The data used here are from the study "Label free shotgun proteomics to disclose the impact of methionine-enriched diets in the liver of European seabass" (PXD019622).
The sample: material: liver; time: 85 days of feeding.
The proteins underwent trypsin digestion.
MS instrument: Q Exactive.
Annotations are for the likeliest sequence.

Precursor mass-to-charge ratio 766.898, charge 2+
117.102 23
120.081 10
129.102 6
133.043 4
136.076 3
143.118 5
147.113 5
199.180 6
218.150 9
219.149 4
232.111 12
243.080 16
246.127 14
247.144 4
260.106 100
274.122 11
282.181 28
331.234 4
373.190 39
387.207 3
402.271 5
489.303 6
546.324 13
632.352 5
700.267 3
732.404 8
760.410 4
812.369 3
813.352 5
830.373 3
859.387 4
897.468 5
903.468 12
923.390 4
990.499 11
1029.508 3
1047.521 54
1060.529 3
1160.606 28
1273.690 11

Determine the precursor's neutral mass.
Computed: 1531.781 Da. Method: (m/z − 1.00728) × 2.

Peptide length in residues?
Residues: 15.

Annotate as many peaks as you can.
* 147.11 = y1 +K
* 218.15 = y2 +A
* 331.23 = y3 +I
* 402.27 = y4 +A
* 489.30 = y5 +S
* 546.32 = y6 +G
* 732.40 = y7 +W
* 903.47 = y9 +GN
* 990.50 = y10 +S
* 1047.52 = y11 +G
* 1160.61 = y12 +I
* 274.12 = b2 +IC(cam)
* 373.19 = b3 +V
* 129.10 = y1-18
* 1029.51 = y11-18
* 246.13 = a2
* 232.11 = internal C(cam)V-28
* 260.11 = internal C(cam)V
* 133.04 = immonium C(cam)

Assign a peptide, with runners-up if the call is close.
IC(cam)VIGSGNWGSAIAK (very strong)
Probably mixed in: QPSGPGLTDMQQYHQWLASR (3+, m/z 767.37): y5 632.35, y6 760.41, y7 897.47, y8 1060.53